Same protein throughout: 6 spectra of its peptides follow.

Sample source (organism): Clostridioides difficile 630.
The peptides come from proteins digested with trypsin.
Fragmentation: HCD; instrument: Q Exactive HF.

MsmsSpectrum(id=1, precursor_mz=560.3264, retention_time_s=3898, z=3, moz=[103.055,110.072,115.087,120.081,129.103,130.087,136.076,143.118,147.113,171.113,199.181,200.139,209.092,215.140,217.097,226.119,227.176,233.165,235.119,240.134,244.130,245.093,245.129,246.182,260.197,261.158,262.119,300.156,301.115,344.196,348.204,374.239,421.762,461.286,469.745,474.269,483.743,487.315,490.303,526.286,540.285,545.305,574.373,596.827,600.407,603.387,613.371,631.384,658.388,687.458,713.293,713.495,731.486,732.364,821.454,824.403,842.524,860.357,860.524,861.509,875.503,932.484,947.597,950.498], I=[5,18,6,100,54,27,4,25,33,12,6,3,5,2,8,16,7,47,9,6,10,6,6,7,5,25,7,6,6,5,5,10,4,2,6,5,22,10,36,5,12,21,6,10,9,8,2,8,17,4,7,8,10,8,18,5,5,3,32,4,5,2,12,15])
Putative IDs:
1) FNDKNIPHILILNK	0.99
Fragment matches: 147.113 [y1], 261.158 [y2], 374.239 [y3], 487.315 [y4], 600.407 [y5], 713.495 [y6], 947.597 [y8], 262.119 [b2], 732.364 [b6], 483.743 [b8 2+], 540.285 [b9 2+], 596.827 [b10 2+], 129.103 [y1-H2O], 130.087 [y1-NH3], 244.130 [y2-NH3], 245.093 [b2-NH3], 199.181 [IL-CO internal], 227.176 [IL internal], 235.119 [PH internal], 348.204 [IPH internal], 461.286 [IPHI internal], 574.373 [PHILI internal], 687.458 [PHILIL internal], 110.072 [Imm-H], 120.081 [Imm-F]
Further peaks fit a co-eluting peptide: FIEKIPFVK (2+, m/z 560.84): 246.182 [y2], 490.303 [y4], 603.387 [y5], 631.384 [b5], 731.486 [y6], 860.524 [y7], 875.503 [b7]

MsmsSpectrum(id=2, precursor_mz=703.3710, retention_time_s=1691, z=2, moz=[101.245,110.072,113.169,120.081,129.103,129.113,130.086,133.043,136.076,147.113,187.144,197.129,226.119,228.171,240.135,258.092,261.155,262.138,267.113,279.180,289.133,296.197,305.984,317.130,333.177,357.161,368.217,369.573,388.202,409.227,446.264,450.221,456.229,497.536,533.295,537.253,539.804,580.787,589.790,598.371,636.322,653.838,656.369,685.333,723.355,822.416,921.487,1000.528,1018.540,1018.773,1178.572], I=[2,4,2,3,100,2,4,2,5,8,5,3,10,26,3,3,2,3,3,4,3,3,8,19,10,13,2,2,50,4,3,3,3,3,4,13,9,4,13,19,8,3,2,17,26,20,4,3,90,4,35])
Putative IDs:
1) VKC[+57.0215]PVVSVSSTDK	0.99
Fragment matches: 147.113 [y1], 262.138 [y2], 450.221 [y4], 537.253 [y5], 636.322 [y6], 723.355 [y7], 822.416 [y8], 921.487 [y9], 1018.540 [y10], 1178.572 [y11], 589.790 [y11 2+], 653.838 [y12 2+], 228.171 [b2], 388.202 [b3], 129.103 [y1-H2O], 130.086 [y1-NH3], 1000.528 [y10-H2O], 580.787 [y11-H2O 2+], 197.129 [PV internal], 258.092 [C[+57.0215]P internal], 289.133 [KC[+57.0215] internal], 296.197 [PVV internal], 357.161 [C[+57.0215]PV internal], 456.229 [C[+57.0215]PVV internal], 133.043 [Imm-C(cam)]

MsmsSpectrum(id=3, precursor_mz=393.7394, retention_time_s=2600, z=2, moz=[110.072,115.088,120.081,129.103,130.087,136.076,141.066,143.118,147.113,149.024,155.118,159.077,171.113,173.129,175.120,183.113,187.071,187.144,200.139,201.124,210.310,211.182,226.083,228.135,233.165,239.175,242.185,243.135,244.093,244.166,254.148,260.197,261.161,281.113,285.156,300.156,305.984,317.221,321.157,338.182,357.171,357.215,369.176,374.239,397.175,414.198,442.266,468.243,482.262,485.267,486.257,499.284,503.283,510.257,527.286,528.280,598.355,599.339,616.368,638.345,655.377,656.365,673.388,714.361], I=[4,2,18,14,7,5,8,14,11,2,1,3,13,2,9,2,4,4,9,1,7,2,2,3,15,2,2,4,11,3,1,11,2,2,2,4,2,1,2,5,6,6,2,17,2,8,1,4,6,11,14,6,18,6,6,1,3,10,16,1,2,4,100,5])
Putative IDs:
1) IGIENLK	0.98
Fragment matches: 147.113 [y1], 260.197 [y2], 374.239 [y3], 503.283 [y4], 616.368 [y5], 673.388 [y6], 171.113 [b2], 527.286 [b5], 129.103 [y1-H2O], 130.087 [y1-NH3], 242.185 [y2-H2O], 357.215 [y3-NH3], 485.267 [y4-H2O], 486.257 [y4-NH3], 598.355 [y5-H2O], 599.339 [y5-NH3], 655.377 [y6-H2O], 656.365 [y6-NH3], 510.257 [b5-NH3], 143.118 [a2], 200.139 [NL-CO internal], 226.083 [EN-H2O internal], 228.135 [NL internal], 243.135 [IE internal], 244.093 [EN internal], 300.156 [GIE internal], 414.198 [GIEN internal]

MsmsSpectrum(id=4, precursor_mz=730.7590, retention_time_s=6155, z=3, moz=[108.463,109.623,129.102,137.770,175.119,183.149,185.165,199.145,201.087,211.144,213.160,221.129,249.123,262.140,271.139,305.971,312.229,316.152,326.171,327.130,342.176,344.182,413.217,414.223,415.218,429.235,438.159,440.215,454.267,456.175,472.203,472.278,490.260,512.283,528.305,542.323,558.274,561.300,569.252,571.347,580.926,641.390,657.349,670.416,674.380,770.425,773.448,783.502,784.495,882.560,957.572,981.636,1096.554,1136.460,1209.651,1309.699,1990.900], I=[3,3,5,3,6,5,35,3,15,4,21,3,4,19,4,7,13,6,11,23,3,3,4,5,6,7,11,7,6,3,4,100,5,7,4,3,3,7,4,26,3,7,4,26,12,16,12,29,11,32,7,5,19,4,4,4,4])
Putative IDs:
1) LVSDLIEPNDLVVLVVPIDK	0.99
Fragment matches: 262.140 [y2], 472.278 [y4], 571.347 [y5], 670.416 [y6], 783.502 [y7], 882.560 [y8], 981.636 [y9], 213.160 [b2], 415.218 [b4], 528.305 [b5], 641.390 [b6], 770.425 [b7], 1096.554 [b10], 1209.651 [b11], 129.102 [y1-H2O], 454.267 [y4-H2O], 185.165 [a2], 183.149 [PI-CO internal], 199.145 [VV internal], 211.144 [PI internal], 312.229 [LVV internal], 316.152 [SDL internal], 326.171 [PID internal], 327.130 [PND internal], 429.235 [SDLI internal], 440.215 [PNDL internal], 456.175 [EPND internal]

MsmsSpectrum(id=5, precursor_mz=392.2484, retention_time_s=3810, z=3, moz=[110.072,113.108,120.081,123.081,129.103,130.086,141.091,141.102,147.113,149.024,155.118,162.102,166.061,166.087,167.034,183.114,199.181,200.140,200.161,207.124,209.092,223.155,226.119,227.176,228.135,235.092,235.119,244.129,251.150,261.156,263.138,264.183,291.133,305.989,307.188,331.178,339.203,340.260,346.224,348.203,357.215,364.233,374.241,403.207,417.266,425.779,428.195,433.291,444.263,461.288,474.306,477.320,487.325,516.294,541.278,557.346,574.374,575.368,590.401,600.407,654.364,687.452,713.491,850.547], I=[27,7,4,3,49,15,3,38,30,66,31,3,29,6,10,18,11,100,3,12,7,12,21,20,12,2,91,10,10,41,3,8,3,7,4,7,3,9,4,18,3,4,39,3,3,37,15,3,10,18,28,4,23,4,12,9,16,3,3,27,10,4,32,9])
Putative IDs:
1) NIPHILILNK	0.99
Fragment matches: 147.113 [y1], 261.156 [y2], 374.241 [y3], 487.325 [y4], 600.407 [y5], 713.491 [y6], 850.547 [y7], 425.779 [y7 2+], 474.306 [y8 2+], 228.135 [b2], 129.103 [y1-H2O], 130.086 [y1-NH3], 244.129 [y2-NH3], 357.215 [y3-NH3], 417.266 [y7-NH3 2+], 200.140 [a2], 199.181 [IL-CO internal], 207.124 [PH-CO internal], 223.155 [HI-CO internal], 227.176 [IL internal], 235.119 [PH internal], 251.150 [HI internal], 340.260 [ILI internal], 348.203 [IPH internal], 364.233 [HIL internal], 461.288 [IPHI internal], 477.320 [HILI internal], 574.374 [PHILI internal], 687.452 [PHILIL internal], 110.072 [Imm-H]

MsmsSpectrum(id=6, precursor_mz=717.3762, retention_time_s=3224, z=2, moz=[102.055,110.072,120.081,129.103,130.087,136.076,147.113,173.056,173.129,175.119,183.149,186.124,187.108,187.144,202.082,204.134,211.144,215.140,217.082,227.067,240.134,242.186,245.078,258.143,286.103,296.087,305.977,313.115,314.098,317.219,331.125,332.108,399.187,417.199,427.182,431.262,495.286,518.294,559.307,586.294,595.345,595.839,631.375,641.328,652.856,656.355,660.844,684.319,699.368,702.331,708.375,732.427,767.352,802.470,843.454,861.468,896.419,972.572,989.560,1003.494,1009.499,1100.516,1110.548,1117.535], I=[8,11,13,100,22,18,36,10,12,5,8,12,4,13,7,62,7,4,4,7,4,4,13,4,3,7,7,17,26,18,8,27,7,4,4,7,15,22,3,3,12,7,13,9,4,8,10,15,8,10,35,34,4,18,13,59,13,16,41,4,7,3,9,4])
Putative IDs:
1) EDSLKETLSNLGK	0.99
Fragment matches: 147.113 [y1], 204.134 [y2], 317.219 [y3], 431.262 [y4], 518.294 [y5], 631.375 [y6], 732.427 [y7], 861.468 [y8], 989.560 [y9], 495.286 [y9 2+], 595.345 [y11 2+], 652.856 [y12 2+], 245.078 [b2], 332.108 [b3], 702.331 [b6], 1003.494 [b9], 1117.535 [b10], 129.103 [y1-H2O], 130.087 [y1-NH3], 186.124 [y2-H2O], 187.108 [y2-NH3], 843.454 [y8-H2O], 227.067 [b2-H2O], 314.098 [b3-H2O], 427.182 [b4-H2O], 684.319 [b6-H2O], 1100.516 [b10-NH3], 102.055 [a1], 217.082 [a2], 708.375 [parent-H2O 2+], 187.144 [TL-CO internal], 202.082 [SN internal], 215.140 [TL internal], 240.134 [KE-H2O internal], 242.186 [LK internal], 258.143 [KE internal]

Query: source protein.
ATP/GTP-binding protein (CD630_21540, Q185U1).

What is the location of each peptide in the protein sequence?
FNDKNIPHILILNK (115-128), NIPHILILNK (119-128), VKCPVVSVSSTDK (146-158), IGIENLK (159-165), LVSDLIEPNDLVVLVVPIDK (181-200), EDSLKETLSNLGK (230-242).

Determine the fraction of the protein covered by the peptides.
The peptides cover 67 of the 402 residues, i.e. 17%.